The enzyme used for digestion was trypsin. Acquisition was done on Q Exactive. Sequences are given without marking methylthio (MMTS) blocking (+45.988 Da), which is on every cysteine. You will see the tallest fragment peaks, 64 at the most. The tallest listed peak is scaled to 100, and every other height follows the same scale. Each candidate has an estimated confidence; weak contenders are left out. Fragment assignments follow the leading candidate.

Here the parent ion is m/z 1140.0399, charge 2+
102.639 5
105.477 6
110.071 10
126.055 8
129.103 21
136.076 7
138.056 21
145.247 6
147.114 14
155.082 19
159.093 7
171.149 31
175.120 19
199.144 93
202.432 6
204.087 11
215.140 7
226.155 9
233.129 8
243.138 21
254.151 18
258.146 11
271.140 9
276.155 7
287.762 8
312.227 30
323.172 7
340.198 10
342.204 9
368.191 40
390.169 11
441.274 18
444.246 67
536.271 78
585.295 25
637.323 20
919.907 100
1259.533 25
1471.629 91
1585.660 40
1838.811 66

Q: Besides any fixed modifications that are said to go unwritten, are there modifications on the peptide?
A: The answer is no.

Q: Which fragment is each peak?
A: [(147.114, "y1 +K"), (276.155, "y2 +E"), (536.271, "y4 +PY"), (637.323, "y5 +T"), (1259.533, "y10"), (1471.629, "y12 +PD"), (1585.660, "y13 +N"), (1838.811, "y16 +PGV"), (919.907, "y16^2"), (199.144, "b2 +VV"), (312.227, "b3 +I"), (441.274, "b4 +E"), (129.103, "y1-18"), (258.146, "y2-18"), (171.149, "a2"), (155.082, "internal-PG"), (254.151, "internal-PGV"), (271.140, "internal-GVN"), (342.204, "internal-VIE"), (368.191, "internal-PGVN"), (390.169, "internal-PYE"), (136.076, "imm. Y")]

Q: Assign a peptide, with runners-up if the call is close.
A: VVIEPGVNPDDTYNETPYEK
Estimated confidence: almost certain, 99%

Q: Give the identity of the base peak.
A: That's y16^2 at m/z 919.907, in other words the last 16 residues (PGVNPDDTYNETPYEK), charge 2+.

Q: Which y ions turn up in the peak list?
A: y1, y2, y4, y5, y10, y12, y13 and y16.

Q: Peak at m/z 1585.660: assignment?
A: m/z 1585.660 is identified as y13, representing the last 13 residues (NPDDTYNETPYEK), charge 1+.